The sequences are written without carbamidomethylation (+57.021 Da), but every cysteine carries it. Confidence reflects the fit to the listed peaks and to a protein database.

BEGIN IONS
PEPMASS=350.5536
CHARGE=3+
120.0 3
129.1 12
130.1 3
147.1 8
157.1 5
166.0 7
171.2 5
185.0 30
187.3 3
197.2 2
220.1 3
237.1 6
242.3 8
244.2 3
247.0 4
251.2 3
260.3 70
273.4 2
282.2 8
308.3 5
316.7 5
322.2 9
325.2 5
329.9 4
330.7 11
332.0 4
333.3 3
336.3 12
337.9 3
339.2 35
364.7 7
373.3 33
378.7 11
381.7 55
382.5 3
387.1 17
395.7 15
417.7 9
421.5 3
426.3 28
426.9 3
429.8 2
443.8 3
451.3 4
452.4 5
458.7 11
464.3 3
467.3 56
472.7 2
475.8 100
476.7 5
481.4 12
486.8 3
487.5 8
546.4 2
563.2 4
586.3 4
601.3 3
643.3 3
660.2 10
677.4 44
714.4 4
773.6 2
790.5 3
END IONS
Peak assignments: 129.1 y1-H2O | 147.1 y1 | 171.2 a2 | 242.3 y2-H2O | 244.2 y4²⁺ | 260.3 y2 | 282.2 b5²⁺ | 308.3 a3 | 336.3 b3 | 339.2 b6²⁺ | 373.3 y3 | 395.7 b7²⁺ | 426.3 y7²⁺ | 452.4 b8²⁺ | 475.8 y8²⁺ | 487.5 y4 | 601.3 y5 | 677.4 b6 | 714.4 y6 | 790.5 b7
Candidates: {"VVHLNNILK": 0.99}
Modifications: none; Share of listed intensity explained: 54%; Bond coverage: 8 of 8; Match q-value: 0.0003; Order not fixed by the main ion series: none

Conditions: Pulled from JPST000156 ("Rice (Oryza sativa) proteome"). In terms of species, the sample is from Oryza sativa. The sample: material: undifferentiated cultured cells; extract: tryptic digest. Protein digestion was performed with trypsin. The data come from LTQ Orbitrap. Fragments were measured at unit resolution, so match them within 0.5 m/z.